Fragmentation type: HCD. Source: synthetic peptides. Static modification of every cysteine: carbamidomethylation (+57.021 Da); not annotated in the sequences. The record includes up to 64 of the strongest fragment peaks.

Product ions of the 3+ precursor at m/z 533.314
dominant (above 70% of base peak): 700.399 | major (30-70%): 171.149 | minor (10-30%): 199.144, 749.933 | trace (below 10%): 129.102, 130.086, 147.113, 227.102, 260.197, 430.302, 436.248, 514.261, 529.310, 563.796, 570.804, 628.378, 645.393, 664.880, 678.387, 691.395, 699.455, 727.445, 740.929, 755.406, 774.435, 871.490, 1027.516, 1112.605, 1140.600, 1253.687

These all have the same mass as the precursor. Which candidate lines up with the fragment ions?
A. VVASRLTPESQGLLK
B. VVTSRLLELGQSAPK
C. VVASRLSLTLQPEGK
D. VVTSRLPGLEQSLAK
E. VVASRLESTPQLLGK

Option A.

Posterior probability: 99%
Assignments: 147.113: y1+ | 260.197: y2+ | 430.302: y4+ | 645.393: y6+ | 774.435: y7+ | 871.490: y8+ | 436.248: y8++ | 664.880: y12++ | 700.399: y13++ | 749.933: y14++ | 199.144: b2+ | 727.445: b7+ | 129.102: y1-H2O+ | 130.086: y1-NH3+ | 691.395: y13-H2O++ | 740.929: y14-H2O++ | 171.149: a2+ | 699.455: a7+ | 227.102: int. PE